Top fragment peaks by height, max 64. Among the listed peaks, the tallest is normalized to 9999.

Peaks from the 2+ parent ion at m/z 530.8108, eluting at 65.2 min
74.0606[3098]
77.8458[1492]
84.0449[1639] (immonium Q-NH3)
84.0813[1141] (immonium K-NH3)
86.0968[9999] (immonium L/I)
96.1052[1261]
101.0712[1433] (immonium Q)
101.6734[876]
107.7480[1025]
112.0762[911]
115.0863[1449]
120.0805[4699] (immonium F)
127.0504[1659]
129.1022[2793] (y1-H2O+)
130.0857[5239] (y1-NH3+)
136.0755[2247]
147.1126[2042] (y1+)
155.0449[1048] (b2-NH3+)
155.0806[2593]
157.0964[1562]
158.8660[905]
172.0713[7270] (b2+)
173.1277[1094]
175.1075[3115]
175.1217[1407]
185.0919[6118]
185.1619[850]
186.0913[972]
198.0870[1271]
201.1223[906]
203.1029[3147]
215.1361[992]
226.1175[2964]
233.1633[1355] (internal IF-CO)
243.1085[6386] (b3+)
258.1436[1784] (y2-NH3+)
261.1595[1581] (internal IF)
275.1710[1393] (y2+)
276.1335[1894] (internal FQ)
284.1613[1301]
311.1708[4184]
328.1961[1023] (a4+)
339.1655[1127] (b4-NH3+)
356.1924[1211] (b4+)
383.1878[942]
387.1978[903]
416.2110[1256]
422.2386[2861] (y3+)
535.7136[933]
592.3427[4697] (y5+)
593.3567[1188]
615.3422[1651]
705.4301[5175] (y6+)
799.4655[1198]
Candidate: GNALLGIFQK, 0.99
Mods: none; Monoisotopic mass: 1059.6077 Da; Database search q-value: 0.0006; Organism: Aspergillus brasiliensis; Neutral mass: 1059.607 Da

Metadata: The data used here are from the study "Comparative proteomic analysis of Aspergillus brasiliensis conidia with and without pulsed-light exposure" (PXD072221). Biological source: Aspergillus brasiliensis CBS 101740. Shotgun proteomics compared Aspergillus brasiliensis conidia exposed to a high-fluence pulsed-light treatment (xenon lamp) with untreated conidia, to assess molecular alterations such as oxidative damage. Four biological replicates per condition, label-free. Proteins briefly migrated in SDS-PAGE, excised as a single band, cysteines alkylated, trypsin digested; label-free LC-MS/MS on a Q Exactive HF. Sample conditions: strain: CBS 101740; material: conidia; treatment: untreated control; dose: 0 J/cm2. Protease for the digest: trypsin. Analysis was carried out on Q Exactive HF.